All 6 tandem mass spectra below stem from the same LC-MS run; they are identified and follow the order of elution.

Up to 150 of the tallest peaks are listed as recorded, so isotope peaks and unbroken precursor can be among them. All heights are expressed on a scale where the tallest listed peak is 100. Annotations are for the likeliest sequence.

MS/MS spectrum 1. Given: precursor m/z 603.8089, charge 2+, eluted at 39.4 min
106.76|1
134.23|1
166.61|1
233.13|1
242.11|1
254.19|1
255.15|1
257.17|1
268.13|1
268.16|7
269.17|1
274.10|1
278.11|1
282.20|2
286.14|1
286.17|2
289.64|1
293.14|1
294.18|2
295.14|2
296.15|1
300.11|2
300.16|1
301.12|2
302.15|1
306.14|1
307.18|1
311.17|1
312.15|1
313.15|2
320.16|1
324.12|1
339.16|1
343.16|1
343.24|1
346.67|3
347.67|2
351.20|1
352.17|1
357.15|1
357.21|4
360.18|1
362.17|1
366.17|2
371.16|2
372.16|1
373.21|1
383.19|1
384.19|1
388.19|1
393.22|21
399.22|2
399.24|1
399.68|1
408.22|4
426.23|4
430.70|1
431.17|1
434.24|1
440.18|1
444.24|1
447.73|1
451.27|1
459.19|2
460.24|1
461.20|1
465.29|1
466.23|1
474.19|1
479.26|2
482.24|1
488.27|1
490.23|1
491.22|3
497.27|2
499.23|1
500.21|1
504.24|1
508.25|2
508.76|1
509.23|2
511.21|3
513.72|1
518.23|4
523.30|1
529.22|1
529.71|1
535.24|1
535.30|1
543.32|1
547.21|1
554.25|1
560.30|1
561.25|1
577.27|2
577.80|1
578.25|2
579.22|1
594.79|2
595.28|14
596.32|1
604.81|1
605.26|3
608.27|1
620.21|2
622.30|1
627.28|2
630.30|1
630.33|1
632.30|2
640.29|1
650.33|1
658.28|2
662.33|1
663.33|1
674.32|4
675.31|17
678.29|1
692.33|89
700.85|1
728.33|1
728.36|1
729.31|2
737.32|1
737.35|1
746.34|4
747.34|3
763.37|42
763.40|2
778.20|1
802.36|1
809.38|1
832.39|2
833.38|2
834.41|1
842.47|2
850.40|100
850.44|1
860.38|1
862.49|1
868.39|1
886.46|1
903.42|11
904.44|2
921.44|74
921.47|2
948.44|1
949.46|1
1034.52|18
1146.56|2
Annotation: 393.22 is y3, 508.25 is y4, 595.28 is y5, 692.33 is y6, 346.67 is y6 2+, 763.37 is y7, 850.40 is y8, 921.44 is y9, 1034.52 is y10, 286.17 is b3, 357.21 is b4, 444.24 is b5, 491.22 is y4-NH3, 577.27 is y5-H2O, 578.25 is y5-NH3, 674.32 is y6-H2O, 675.31 is y6-NH3, 746.34 is y7-NH3, 832.39 is y8-H2O, 833.38 is y8-NH3, 268.16 is b3-H2O, 426.23 is b5-H2O, 497.27 is b6-H2O, 343.16 is int(SAPS), 371.16 is int(APSD), 518.23 is int(PSDAF), 747.34 is y7-NH3 M+1
Proposed peptide: ATLASAPSDAFR, 0.99
Elemental formula: C52H83N15O18
Precursor mass error: -0.7 ppm
Intensity explained: 72%
Bonds covered: 8 of 11
Precursor neutral mass: 1205.603 Da

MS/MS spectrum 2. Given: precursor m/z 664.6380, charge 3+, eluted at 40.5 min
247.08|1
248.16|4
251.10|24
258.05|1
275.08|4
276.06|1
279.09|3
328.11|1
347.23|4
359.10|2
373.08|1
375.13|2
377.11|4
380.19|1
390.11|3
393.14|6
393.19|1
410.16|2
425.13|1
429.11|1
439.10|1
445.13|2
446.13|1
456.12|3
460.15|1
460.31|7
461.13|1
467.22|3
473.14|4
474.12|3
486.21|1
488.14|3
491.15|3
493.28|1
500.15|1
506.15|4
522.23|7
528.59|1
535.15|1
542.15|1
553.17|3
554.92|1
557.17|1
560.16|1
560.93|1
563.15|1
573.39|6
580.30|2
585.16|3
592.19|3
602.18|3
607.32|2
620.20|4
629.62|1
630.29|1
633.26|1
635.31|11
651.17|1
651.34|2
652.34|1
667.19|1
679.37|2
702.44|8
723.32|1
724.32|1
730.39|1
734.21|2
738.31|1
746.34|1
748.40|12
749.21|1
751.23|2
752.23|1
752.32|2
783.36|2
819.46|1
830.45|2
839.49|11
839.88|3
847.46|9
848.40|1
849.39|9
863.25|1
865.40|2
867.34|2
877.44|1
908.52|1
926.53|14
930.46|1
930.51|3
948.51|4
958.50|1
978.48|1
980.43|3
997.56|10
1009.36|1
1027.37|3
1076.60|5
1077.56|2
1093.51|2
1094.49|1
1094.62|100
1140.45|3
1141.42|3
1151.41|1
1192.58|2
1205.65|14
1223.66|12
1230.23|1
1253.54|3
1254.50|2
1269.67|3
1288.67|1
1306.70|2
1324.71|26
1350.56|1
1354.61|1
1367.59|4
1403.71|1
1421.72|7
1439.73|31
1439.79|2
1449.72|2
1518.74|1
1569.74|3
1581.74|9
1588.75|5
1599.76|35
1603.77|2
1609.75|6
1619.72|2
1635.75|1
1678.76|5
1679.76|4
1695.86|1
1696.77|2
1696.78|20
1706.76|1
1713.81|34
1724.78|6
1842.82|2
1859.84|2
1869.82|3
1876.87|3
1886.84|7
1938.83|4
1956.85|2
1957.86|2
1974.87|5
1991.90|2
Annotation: 248.16 is y2, 347.23 is y3, 460.31 is y4, 573.39 is y5, 702.44 is y6, 839.49 is y7, 926.53 is y8, 997.56 is y9, 1094.62 is y10, 1223.66 is y11, 1324.71 is y12, 1439.73 is y13, 1599.76 is y14, 1713.81 is y15, 1876.87 is y16, 279.09 is b2, 393.14 is b3, 553.17 is b4, 908.52 is y8-H2O, 1076.60 is y10-H2O, 1205.65 is y11-H2O, 1306.70 is y12-H2O, 1421.72 is y13-H2O, 1581.74 is y14-H2O, 1696.78 is y15-NH3, 848.40 is y15-H2O 2+, 1859.84 is y16-NH3, 375.13 is b3-H2O, 651.17 is b5-NH3, 751.23 is b6-H2O, 251.10 is a2, 1991.90 is precursor, 247.08 is int(NC(cam)-CO), 275.08 is int(NC(cam)), 276.06 is int(C(cam)D), 359.10 is int(C(cam)DT-H2O), 377.11 is int(C(cam)DT), 380.19 is int(HEI), 390.11 is int(NC(cam)D), 393.19 is int(PASH), 467.22 is int(SHEI), 491.15 is int(NC(cam)DT), 493.28 is int(HEIL), 506.15 is int(C(cam)DTE), 522.23 is int(PASHE), 635.31 is int(PASHEI), 752.23 is b6-H2O M+1
Proposed peptide: DYNC(cam)DTEPASHEILVTK, 0.99
Elemental formula: C84H130N22O32S
Precursor mass error: -1.0 ppm
Intensity explained: 66%
Bonds covered: 15 of 16
Precursor neutral mass: 1990.892 Da

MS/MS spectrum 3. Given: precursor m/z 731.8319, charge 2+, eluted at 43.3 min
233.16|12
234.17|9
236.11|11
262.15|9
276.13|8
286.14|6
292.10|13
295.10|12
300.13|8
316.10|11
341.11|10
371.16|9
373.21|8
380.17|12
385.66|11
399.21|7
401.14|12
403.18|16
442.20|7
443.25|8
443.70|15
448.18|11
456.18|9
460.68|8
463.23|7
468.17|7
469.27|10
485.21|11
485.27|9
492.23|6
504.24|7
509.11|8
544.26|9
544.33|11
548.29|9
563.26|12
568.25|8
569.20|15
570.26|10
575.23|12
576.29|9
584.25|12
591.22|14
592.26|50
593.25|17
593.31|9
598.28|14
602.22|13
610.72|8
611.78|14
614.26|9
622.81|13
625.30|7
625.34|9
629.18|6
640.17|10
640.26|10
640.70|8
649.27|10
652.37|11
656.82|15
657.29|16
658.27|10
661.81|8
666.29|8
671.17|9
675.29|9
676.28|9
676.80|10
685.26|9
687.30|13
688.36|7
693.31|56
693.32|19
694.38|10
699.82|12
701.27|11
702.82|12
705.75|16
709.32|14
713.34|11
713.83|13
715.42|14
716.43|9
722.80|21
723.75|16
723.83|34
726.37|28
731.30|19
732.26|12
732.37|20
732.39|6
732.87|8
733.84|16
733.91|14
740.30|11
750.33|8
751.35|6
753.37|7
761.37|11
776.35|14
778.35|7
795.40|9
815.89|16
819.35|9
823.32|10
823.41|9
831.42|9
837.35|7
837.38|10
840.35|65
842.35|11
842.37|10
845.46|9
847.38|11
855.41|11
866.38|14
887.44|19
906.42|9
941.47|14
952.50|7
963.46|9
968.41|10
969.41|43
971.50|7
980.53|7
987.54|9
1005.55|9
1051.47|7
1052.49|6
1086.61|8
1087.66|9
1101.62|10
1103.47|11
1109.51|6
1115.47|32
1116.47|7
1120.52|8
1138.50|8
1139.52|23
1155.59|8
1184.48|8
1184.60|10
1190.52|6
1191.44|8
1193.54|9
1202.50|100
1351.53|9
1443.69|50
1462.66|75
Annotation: 262.15 is y2, 463.23 is y4, 592.26 is y5, 693.31 is y6, 840.35 is y7, 968.41 is y8, 1115.47 is y9, 1202.50 is y10, 675.29 is y11 2+, 676.28 is y6-NH3, 776.35 is y7-CH4SO, 823.32 is y7-NH3, 1051.47 is y9-CH4SO, 1138.50 is y10-CH4SO, 593.25 is y10-NH3 2+, 666.29 is y11-H2O 2+, 1184.48 is b10-NH3, 233.16 is a2, 1462.66 is precursor, 1116.47 is y9 M+1
Proposed peptide: LFSFQM(ox)TENSSR, 0.99
Elemental formula: C62H95N17O22S
Precursor mass error: -4.5 ppm
Intensity explained: 26%
Bonds covered: 9 of 11
Precursor neutral mass: 1461.649 Da

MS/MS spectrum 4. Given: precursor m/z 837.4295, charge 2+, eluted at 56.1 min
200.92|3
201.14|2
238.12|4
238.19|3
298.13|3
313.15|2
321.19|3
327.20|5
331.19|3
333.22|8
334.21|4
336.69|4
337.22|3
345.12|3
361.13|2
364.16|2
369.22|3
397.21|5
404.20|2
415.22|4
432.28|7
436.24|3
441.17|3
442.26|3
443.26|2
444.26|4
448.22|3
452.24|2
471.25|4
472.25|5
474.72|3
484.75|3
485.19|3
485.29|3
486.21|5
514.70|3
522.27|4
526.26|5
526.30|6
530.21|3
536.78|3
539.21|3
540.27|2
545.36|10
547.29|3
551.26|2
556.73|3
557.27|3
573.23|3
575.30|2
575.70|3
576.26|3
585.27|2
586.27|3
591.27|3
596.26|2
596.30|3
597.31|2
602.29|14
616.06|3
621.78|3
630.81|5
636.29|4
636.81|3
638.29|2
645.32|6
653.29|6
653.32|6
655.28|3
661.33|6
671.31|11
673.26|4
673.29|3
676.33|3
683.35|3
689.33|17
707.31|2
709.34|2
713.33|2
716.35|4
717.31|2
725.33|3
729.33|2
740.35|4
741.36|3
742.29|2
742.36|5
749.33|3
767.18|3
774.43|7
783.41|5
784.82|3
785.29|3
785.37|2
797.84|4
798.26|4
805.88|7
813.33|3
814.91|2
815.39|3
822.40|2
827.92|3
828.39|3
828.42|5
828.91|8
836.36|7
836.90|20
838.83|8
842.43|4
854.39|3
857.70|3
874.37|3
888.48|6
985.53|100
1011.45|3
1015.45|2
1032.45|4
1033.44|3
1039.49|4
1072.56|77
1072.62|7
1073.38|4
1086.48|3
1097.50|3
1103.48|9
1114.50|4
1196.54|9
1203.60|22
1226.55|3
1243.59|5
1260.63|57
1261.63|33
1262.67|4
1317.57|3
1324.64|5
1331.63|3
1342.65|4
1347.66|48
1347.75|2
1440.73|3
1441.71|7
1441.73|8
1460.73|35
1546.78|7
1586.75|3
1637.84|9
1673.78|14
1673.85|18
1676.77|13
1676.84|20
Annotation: 333.22 is y3, 432.28 is y4, 545.36 is y5, 774.43 is y7, 888.48 is y8, 985.53 is y9, 1072.56 is y10, 536.78 is y10 2+, 1203.60 is y11, 1260.63 is y12, 630.81 is y12 2+, 1347.66 is y13, 1460.73 is y14, 327.20 is b3, 471.25 is b5, 602.29 is b6, 689.33 is b7, 1440.73 is b14, 484.75 is y9-NH3 2+, 1243.59 is y12-NH3, 397.21 is b4-NH3, 585.27 is b6-NH3, 671.31 is b7-H2O, 1324.64 is b13-NH3, 443.26 is a5, 828.42 is precursor-H2O 2+, 828.91 is precursor-NH3 2+, 1673.85 is precursor, 441.17 is int(PNND), 653.32 is int(PNNDLV), 1261.63 is y12 M+1
Proposed peptide: VNLSGMSPNNDLVVSK, 0.99
Elemental formula: C70H120N20O25S
Precursor mass error: -0.6 ppm
Intensity explained: 53%
Bonds covered: 12 of 15
Precursor neutral mass: 1672.844 Da

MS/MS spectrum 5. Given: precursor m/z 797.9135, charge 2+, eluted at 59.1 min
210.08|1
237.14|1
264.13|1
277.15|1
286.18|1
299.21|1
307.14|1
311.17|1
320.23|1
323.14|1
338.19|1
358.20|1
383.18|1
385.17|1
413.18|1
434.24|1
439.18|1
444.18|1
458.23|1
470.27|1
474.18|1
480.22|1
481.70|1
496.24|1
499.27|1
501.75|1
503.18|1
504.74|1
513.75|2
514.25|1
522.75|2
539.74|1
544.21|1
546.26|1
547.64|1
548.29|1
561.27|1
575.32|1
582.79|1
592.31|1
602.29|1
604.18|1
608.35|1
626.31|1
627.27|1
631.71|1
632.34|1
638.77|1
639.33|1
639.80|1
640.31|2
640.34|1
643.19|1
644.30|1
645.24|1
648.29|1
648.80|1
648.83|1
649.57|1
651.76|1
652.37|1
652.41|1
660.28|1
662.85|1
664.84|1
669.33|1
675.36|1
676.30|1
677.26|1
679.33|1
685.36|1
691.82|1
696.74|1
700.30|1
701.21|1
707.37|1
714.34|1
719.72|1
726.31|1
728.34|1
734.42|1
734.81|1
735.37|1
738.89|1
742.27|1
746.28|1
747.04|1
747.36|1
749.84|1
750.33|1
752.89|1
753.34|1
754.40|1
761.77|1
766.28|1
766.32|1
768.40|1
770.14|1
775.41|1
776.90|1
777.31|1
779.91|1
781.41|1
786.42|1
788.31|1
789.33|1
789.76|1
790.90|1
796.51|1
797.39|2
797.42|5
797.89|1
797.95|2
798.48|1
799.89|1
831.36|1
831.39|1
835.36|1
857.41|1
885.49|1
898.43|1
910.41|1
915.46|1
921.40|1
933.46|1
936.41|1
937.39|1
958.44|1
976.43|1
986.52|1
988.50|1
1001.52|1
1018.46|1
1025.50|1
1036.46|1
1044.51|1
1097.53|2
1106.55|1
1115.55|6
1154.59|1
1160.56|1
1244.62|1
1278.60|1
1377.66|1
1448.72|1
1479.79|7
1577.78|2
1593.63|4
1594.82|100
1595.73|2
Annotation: 652.37 is y6, 1479.79 is y13, 644.30 is b6, 1044.51 is b9, 522.75 is b9 2+, 1115.55 is b10, 1278.60 is b11, 639.80 is b11 2+, 1377.66 is b12, 1448.72 is b13, 299.21 is y3-H2O, 439.18 is b4-NH3, 627.27 is b6-NH3, 513.75 is b9-H2O 2+, 1097.53 is b10-H2O, 1594.82 is precursor
Proposed peptide: DRPSSTWLTAYVAK, 0.90
Elemental formula: C72H111N19O22
Precursor mass error: -1.7 ppm
Intensity explained: 56%
Bonds covered: 8 of 13
Precursor neutral mass: 1593.812 Da

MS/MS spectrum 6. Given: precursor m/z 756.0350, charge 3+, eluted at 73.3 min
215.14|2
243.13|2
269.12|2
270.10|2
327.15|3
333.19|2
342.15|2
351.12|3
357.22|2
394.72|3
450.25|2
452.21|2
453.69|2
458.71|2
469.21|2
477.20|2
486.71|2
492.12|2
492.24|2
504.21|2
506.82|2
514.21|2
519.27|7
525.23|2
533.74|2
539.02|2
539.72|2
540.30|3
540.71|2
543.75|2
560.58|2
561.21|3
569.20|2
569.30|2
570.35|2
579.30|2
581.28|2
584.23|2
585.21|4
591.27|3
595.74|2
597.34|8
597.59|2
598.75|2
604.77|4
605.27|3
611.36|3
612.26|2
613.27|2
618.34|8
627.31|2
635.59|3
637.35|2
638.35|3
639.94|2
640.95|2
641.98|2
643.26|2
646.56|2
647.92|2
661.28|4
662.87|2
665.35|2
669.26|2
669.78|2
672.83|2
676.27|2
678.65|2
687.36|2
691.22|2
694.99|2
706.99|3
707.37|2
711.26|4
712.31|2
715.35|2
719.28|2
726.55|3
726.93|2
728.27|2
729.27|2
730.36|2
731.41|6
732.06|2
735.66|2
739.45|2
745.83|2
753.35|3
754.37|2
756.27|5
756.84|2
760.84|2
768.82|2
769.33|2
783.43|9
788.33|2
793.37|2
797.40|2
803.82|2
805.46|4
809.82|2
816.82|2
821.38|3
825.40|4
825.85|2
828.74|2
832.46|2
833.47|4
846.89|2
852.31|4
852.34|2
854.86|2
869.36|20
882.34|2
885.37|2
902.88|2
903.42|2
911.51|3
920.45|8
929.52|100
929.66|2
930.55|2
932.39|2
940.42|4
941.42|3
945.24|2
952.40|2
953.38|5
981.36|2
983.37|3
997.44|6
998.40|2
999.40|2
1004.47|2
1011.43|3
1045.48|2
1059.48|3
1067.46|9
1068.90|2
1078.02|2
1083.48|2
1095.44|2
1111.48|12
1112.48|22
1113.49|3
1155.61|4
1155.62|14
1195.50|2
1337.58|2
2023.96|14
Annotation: 333.19 is y2, 519.27 is y3, 618.34 is y4, 731.41 is y5, 832.46 is y6, 929.52 is y7, 1155.62 is y9, 2023.96 is y17, 243.13 is b2, 825.40 is b7, 940.42 is b8, 997.44 is b9, 1111.48 is b10, 604.77 is b11 2+, 1337.58 is b12, 911.51 is y7-H2O, 569.30 is y9-H2O 2+, 215.14 is a2, 797.40 is a7, 1083.48 is a10, 269.12 is int(GNP), 504.21 is int(EITC(cam)), 597.34 is int(PTIVW), 637.35 is int(PEPTIV), 605.27 is b11 2+ M+1, 941.42 is b8 M+1
Proposed peptide: LEITC(cam)HADGNPEPTIVWWK, 0.99
Elemental formula: C103H152N26O30S
Precursor mass error: -2.5 ppm
Intensity explained: 40%
Bonds covered: 12 of 18
Precursor neutral mass: 2265.083 Da

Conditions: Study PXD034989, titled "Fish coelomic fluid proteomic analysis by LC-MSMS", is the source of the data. Cleaved with trypsin. Instrument = timsTOF Pro.